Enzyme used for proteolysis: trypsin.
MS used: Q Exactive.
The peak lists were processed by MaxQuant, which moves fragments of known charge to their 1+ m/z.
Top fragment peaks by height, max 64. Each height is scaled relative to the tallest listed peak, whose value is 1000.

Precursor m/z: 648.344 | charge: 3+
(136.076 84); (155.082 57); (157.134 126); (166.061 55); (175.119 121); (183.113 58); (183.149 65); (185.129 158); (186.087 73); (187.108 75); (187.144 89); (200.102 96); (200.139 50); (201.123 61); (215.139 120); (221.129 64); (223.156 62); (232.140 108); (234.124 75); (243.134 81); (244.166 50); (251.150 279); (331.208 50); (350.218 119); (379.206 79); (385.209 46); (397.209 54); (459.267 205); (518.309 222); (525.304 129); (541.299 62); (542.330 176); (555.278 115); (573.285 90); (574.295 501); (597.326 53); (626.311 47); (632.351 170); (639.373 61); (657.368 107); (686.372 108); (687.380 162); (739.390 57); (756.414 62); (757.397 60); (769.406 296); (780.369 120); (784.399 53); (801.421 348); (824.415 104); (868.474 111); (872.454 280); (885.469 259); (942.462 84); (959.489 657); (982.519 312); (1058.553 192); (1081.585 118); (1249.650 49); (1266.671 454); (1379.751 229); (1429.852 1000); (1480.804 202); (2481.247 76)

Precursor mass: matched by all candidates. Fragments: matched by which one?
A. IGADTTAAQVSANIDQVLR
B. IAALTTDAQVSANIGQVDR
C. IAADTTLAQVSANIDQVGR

C

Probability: 99%
What each peak is: a2 = 157.13, y1 = 175.12, b2 = 185.13, y2 = 232.14, y3 = 331.21, y4 = 459.27, b6-H2O = 555.28, b6 = 573.29, y5 = 574.30, b7 = 686.37, y6 = 687.38, b8-H2O = 739.39, b8 = 757.40, y7-NH3 = 784.40, y7 = 801.42, y8 = 872.45, b9 = 885.47, y9-NH3 = 942.46, y9 = 959.49, y10 = 1058.55